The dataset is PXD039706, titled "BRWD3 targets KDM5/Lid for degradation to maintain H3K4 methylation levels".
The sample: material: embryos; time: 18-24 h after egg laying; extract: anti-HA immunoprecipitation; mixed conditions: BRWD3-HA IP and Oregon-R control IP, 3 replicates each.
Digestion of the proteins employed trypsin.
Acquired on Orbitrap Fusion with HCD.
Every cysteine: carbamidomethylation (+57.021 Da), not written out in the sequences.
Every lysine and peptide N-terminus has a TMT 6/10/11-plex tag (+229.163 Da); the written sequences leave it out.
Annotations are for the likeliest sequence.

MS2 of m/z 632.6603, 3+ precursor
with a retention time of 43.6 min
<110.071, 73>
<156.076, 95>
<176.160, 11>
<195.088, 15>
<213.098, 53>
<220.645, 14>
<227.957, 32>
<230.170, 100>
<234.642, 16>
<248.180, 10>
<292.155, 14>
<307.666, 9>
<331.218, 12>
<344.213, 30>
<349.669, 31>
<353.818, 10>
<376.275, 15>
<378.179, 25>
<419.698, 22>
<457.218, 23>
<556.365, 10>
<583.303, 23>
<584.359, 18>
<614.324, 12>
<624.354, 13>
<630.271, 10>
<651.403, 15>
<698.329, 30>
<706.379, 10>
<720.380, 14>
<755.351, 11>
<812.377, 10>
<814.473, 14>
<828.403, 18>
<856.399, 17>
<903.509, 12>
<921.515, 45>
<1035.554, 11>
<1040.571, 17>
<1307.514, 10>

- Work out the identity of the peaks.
  H immonium 110.07; y1 156.08; y2-H2O 195.09; y2 213.10; intact tag 230.17; b2++ 234.64; b3++ 292.16; b1 331.22; b4++ 349.67; b5++ 378.18; b6-H2O++ 419.70; y4 457.22; b3 583.30; internal PEK 584.36; b4 698.33; b9++ 720.38; b5 755.35; y5 814.47; a6 828.40; b6 856.40; y7 1040.57

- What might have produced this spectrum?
  THDDGTPEKPFGH
Reliability: 99%

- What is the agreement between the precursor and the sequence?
  Calculation gives m/z 632.6599, hence an error of +0.6 ppm.

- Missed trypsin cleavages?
  No site was missed.